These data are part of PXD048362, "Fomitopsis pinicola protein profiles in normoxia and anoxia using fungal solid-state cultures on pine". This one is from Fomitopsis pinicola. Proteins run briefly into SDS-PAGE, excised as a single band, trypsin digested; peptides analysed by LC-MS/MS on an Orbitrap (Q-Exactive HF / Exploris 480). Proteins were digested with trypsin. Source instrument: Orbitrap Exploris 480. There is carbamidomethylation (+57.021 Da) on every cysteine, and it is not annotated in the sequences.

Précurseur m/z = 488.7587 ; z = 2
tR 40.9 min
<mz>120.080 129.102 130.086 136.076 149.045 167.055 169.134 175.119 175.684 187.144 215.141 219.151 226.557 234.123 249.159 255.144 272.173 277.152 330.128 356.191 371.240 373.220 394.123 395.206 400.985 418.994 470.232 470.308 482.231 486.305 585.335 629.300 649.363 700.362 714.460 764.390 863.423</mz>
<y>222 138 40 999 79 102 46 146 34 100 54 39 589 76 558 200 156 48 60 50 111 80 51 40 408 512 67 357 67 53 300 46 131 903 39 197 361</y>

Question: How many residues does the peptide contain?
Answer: The peptide is 8 residues long.

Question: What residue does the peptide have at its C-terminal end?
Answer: Arginine (R).

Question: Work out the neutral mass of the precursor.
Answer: That works out to 975.503 Da: (m/z − 1.00728) × 2.

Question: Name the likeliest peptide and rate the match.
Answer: LYDDVVPR, very high

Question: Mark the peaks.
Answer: 136.076 = immonium Y | 175.119 = y1+ | 249.159 = a2+ | 255.144 = y2-NH3+ | 272.173 = y2+ | 277.152 = b2+ | 330.128 = int(DDV) | 371.240 = y3+ | 394.123 = int(YDD) | 470.308 = y4+ | 585.335 = y5+ | 700.362 = y6+ | 863.423 = y7+

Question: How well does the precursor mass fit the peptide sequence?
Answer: Calculated m/z: 488.7585; error: +0.3 ppm.

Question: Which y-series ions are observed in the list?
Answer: y1, y2, y3, y4, y5, y6 and y7.

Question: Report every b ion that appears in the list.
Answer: b2.

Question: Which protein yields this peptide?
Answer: Peptidyl-prolyl cis-trans isomerase (DAEQUDRAFT_698337, A0A165LPS9, Daedalea quercina), residues 22 to 29; the same sequence is also encoded elsewhere (other genes: 1).